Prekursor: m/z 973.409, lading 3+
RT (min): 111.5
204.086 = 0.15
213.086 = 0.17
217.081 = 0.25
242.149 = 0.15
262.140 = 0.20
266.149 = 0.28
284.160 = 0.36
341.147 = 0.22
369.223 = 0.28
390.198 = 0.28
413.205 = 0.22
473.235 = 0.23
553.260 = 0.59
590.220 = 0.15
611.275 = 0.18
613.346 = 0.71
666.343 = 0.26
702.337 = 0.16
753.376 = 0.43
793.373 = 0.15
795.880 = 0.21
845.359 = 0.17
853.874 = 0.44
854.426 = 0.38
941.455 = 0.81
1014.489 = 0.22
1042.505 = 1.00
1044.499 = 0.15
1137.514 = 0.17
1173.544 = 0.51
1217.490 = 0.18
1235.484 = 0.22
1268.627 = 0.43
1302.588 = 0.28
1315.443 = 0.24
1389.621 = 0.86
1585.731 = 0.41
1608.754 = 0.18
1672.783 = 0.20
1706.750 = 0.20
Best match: SEKQS[+79.9663]S[+79.9663]PDQVSPVSEMTSTSLYQDK
Est. probability: 75%
Next best: SEKQSS[+79.9663]PDQVS[+79.9663]PVSEMTSTSLYQDK 15%; SEKQS[+79.9663]SPDQVS[+79.9663]PVSEMTSTSLYQDK 5%
The site of the modification is ambiguous.
Precursor neutral mass: 2917.205 Da
Peak identities (top candidate):
y9 1042.505
y12 1389.621
y8 941.455
y4 553.260
y10 1173.544
y6 753.376
y14 1585.731
y7 854.426
internal-VSP 284.160
internal-VSP-H2O 266.149
y3 390.198
y11 1302.588
y5 666.343
b2 217.081
b4 473.235
internal-PVSE 413.205
internal-PDQ 341.147
b11-H3PO4 1235.484
y15 1672.783
y2 262.140
internal-PD 213.086
y14(2+) 793.373

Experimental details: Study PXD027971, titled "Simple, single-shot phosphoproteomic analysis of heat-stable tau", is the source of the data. Organisms in this study: Macaca mulatta and Rattus norvegicus. Experimental condition: material: dorsolateral prefrontal cortex; time: 28.6 years of age; age group: aged; extract: heat-stable fraction, TiO2 phosphopeptide enrichment. Proteins were proteolysed with trypsin. Data were collected on Q Exactive.